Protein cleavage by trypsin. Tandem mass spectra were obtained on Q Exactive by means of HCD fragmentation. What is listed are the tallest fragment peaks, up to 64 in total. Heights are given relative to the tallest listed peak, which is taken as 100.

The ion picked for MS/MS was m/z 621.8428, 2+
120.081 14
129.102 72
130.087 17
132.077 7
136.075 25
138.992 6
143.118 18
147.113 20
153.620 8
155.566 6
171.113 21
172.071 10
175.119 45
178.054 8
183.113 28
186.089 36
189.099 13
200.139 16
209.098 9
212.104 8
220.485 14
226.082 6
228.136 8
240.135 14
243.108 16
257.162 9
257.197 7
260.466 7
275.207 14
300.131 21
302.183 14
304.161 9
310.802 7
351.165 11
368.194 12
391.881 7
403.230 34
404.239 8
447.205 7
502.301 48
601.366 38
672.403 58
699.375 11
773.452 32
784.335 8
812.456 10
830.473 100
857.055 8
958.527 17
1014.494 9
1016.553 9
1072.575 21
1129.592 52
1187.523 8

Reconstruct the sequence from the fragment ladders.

The precursor, m/z 621.8428 with charge state 2+, has neutral mass 1241.671 Da.

y series, read from the C-terminus, beginning at water plus a proton (19.018):
y1 175.119: +156.101 = R
y2 304.161: +129.042 = E
y3 403.230: +99.069 = V
y4 502.301: +99.071 = V
y5 601.366: +99.065 = V
y6 672.403: +71.037 = A
y7 773.452: +101.049 = T
y8 830.473: +57.021 = G
y9 958.527: +128.054 = Q
y? 1072.575: +114.048 = maybe N, or G + G
y? 1129.592: +57.017 = G
Last y ion to MH+: 113.09 = L/I

b series, read from the N-terminus, beginning at a proton (1.007):
b2 171.113: +170.106 = possibly A + V, or G + L/I (order not shown)
b3 228.136: +57.023 = G

b 228.136 plus y 958.527 differs from the neutral mass plus two protons by 57.02 = G

Assigned peptide IGGGQGTAVVVER, theoretical mass 1241.673 Da. Note that the steps do not separate L from I.

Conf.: confident
Fragment assignments: a2 = 143.118, b2 = 171.113, internal GGG = 172.071, y1 = 175.119, internal GQ = 186.089, a3 = 200.139, b3 = 228.136, internal GGQ = 243.108, internal GGGQ = 300.131, y2 = 304.161, y3 = 403.230, y4 = 502.301, y5 = 601.366, y6 = 672.403, y7 = 773.452, y8-H2O = 812.456, y8 = 830.473, y9 = 958.527, y11 = 1072.575, y12 = 1129.592